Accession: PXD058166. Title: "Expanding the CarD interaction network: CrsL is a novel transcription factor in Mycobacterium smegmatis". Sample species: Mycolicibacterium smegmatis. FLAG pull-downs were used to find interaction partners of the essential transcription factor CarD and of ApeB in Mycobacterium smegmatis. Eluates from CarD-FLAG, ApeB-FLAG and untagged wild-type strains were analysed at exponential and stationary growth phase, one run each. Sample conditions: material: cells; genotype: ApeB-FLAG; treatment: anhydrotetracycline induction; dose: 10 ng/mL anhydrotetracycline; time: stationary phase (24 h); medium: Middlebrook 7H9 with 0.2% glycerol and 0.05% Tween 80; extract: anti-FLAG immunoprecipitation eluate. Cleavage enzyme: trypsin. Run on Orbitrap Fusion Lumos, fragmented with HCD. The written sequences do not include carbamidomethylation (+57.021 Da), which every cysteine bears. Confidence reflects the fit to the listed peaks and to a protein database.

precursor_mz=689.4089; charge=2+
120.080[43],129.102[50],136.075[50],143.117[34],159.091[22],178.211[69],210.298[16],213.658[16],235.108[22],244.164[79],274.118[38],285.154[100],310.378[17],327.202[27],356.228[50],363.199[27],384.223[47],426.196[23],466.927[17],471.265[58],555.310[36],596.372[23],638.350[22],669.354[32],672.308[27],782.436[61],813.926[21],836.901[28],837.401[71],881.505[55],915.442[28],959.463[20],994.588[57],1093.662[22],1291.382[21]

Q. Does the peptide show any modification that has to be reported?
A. No, none to report.

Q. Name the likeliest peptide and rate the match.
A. GINVLVINPVDPK
Conf.: almost certain, 99%
Could also be: none found

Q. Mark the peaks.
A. y1-H2O = 129.102; a2 = 143.117; y2 = 244.164; b3 = 285.154; INV internal = 327.202; a4 = 356.228; b4 = 384.223; NPVD internal = 426.196; y5 = 555.310; b6 = 596.372; y6 = 669.354; y7 = 782.436; y8 = 881.505; y9 = 994.588; y10 = 1093.662

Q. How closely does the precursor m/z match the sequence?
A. Taking 689.4087 as the calculated m/z, the error equals +0.4 ppm.